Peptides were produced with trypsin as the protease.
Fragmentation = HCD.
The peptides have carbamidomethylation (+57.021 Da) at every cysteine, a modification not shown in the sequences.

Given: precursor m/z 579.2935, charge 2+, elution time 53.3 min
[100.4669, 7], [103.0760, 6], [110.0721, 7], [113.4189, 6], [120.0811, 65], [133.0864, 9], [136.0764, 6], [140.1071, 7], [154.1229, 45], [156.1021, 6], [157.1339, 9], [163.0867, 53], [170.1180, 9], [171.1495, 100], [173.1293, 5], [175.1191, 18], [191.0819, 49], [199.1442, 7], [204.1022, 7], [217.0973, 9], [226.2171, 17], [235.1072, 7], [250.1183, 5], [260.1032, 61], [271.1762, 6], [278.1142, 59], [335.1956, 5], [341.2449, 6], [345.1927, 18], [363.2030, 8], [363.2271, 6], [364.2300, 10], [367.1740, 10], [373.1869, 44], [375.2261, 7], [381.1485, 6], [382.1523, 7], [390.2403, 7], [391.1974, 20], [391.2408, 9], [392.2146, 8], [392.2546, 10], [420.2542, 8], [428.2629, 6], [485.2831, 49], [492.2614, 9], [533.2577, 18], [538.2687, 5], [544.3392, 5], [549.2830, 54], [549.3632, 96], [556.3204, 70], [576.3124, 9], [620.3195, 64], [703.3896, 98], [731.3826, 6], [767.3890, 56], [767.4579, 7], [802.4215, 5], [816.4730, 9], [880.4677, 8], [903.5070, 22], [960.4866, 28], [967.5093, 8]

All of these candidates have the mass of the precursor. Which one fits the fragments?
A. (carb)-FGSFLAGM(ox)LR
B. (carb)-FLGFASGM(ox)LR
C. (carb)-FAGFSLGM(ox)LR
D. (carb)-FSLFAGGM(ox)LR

(carb)-FSLFAGGM(ox)LR, listed as D.

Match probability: 90%
Annotated peaks:
imm(F): 120.0811
a1: 163.0867
y1: 175.1191
b1: 191.0819
a2: 250.1183
b2-H2O: 260.1032
y2-NH3: 271.1762
b2: 278.1142
a3: 363.2030
b3-H2O: 373.1869
b3: 391.1974
y4-CH4SO: 428.2629
y5-CH4SO: 485.2831
y4: 492.2614
b4: 538.2687
y5: 549.2830
y6-CH4SO: 556.3204
y6: 620.3195
y7-CH4SO: 703.3896
y7: 767.3890
y8-CH4SO: 816.4730
y8: 880.4677
y9-CH4SO: 903.5070
y9: 967.5093